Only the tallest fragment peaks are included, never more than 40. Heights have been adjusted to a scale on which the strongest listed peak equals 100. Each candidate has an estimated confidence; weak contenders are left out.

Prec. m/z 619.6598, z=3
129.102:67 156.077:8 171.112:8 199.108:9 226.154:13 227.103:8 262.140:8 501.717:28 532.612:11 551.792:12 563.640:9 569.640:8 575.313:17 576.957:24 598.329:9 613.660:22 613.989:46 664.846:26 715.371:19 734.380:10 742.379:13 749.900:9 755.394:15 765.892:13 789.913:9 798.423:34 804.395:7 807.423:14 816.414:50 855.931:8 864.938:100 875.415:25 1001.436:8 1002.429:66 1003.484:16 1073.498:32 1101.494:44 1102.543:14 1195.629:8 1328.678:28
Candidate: KPTTTPEVKAARGEEKD 99%
Error: -3.4 ppm
Cleavages seen: 9 of 16
Measured neutral mass: 1855.958 Da
Order taken from the database: P6-E7, V8-K9, A11-E15, K16-D17
Assigned peaks:
171.112,internal PT-CO
199.108,internal PT
226.154,b2
227.103,internal PE
262.140,y2
551.792,y10++
613.660,parent-H2O+++
613.989,parent-NH3+++
664.846,y12++
715.371,y13++
755.394,b7
765.892,y14++
789.913,b15-NH3++
798.423,b15++
804.395,y7
807.423,y15-H2O++
816.414,y15++
855.931,y16-H2O++
864.938,y16++
875.415,y8
1328.678,y12

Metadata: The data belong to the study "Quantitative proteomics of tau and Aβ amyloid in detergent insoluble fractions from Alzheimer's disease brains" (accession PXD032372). Sampled organism(s): Homo sapiens. Recorded for this sample: material: frontal cortex; clinical group: Alzheimer's disease. Digested with Lys-N. The instrument was Orbitrap Eclipse, and the fragmentation method was HCD.